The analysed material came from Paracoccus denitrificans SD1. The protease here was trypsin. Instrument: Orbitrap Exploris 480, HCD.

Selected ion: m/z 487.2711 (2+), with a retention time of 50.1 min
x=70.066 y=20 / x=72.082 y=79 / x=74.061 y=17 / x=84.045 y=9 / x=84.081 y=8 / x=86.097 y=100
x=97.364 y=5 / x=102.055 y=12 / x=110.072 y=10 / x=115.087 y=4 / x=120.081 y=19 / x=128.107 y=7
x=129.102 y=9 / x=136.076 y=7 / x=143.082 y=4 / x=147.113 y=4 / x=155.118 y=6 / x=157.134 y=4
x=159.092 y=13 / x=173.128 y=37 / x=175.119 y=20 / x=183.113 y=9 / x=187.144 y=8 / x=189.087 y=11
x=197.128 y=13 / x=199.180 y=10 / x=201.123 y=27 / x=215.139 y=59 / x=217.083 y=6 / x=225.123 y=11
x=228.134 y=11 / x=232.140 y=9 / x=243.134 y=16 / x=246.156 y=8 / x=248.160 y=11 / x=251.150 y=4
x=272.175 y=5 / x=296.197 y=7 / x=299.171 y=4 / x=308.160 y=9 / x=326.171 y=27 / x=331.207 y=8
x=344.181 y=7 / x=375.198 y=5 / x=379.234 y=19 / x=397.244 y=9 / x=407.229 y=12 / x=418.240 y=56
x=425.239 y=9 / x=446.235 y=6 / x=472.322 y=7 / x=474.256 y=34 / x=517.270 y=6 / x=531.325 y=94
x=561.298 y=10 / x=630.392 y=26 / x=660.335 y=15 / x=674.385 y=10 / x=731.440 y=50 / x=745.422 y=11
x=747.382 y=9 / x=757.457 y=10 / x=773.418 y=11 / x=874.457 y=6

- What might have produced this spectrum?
  VTLWPETK - 99%

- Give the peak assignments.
  86.097 immonium L/I, 72.082 immonium V, 173.128 a(2), 474.256 y(4), 201.123 b(2), 70.066 immonium P, 74.061 immonium T, 660.335 y(5), 159.092 immonium W, 102.055 immonium E, 248.160 y(2), 773.418 y(6), 183.113 b(2)-H2O, 129.102 y(1)-H2O, 84.045 immonium E-H2O, 84.081 immonium K-NH3, 296.197 b(3)-H2O, 147.113 y(1)
Probably co-isolated: ELTVLSVGR, charge 2, m/z 487.29; its peaks: 175.119 y(1), 232.140 y(2), 243.134 b(2), 331.207 y(3), 344.181 b(3), 418.240 y(4), 531.325 y(5), 630.392 y(6), 731.440 y(7)